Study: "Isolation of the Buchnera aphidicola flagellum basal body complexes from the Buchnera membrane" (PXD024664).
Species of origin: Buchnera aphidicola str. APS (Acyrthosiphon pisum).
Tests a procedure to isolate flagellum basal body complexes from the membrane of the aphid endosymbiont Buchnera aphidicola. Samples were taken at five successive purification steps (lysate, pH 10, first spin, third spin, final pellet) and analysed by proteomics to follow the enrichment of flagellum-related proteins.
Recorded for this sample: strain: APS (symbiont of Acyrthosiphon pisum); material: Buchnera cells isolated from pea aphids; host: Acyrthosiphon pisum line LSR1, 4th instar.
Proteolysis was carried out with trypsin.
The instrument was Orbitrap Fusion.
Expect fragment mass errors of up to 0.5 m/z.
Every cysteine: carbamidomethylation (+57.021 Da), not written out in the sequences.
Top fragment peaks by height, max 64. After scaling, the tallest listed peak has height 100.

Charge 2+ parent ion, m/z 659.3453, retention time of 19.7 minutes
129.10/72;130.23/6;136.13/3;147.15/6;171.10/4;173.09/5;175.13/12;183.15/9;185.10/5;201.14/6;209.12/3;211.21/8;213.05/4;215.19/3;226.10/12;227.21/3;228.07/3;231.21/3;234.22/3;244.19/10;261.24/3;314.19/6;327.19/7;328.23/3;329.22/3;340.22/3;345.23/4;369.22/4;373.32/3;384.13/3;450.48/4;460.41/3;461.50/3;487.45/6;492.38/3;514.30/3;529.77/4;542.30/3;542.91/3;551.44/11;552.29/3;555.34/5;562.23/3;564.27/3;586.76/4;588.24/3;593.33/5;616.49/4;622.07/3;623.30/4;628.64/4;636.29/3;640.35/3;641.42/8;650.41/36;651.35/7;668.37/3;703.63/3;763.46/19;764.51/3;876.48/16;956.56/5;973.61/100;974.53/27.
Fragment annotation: [(175.13, "y1"), (327.19, "b3-18"), (345.23, "b3"), (492.38, "y4"), (551.44, "y10(2+)"), (555.34, "b5"), (593.33, "y5"), (668.37, "b6"), (763.46, "y7"), (764.51, "y7 13C"), (876.48, "y8"), (956.56, "y9-17"), (973.61, "y9"), (974.53, "y9 13C")]
Rank 1: TDKPLIGTGMER 99%
Calculated mass: 1316.6758 Da
Precursor mass error: +0.2 ppm
Explained intensity: 41%
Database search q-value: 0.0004